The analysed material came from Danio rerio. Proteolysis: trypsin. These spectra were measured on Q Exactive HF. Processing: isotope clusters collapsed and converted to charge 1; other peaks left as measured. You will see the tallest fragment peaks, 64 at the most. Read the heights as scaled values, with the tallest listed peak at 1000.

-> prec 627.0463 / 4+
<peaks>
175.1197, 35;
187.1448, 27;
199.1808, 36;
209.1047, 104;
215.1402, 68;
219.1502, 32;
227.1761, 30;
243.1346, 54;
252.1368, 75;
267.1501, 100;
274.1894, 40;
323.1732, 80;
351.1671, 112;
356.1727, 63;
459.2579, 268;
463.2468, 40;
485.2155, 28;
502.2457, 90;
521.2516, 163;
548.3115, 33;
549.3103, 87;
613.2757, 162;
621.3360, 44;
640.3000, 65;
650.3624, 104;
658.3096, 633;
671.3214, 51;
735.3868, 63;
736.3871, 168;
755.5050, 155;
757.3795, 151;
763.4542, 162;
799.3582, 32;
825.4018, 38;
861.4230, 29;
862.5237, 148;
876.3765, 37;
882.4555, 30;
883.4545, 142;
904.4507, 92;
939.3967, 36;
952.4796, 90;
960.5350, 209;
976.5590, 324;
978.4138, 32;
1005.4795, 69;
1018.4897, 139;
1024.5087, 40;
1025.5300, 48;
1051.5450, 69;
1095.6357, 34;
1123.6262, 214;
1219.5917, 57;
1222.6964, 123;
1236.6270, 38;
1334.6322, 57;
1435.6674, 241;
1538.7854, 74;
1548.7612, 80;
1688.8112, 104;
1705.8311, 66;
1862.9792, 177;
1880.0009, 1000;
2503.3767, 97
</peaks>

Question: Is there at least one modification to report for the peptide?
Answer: Yes. To be listed: carbamidomethylation on C12.

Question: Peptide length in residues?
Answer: Residue count: 21.

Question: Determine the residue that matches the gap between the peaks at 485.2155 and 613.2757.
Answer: Gap: 128.0602 | Match: glutamine (Q) | Residue mass: 128.0586

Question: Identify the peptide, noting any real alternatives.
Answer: AHFEQWGTLTDC[Carbamidomethyl]VVMRDPNTK
Confidence: confident

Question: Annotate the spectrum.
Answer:
209.10 → b2
356.17 → b3
459.26 → y4
485.22 → b4
613.28 → b5
799.36 → b6
825.40 → y14^2
861.42 → y7
939.40 → b8-H2O
1219.59 → y10
1334.63 → y11
1435.67 → y12
1548.76 → y13
1688.81 → y15-H2O

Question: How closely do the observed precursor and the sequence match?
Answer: The mass error is -0.6 ppm, as the calculated m/z is 627.0467.

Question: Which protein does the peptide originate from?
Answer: Heterogeneous nuclear ribonucleoprotein A1a isoform X1 (hnrnpa1a, A0A8M9QHJ0), residues 56 to 76.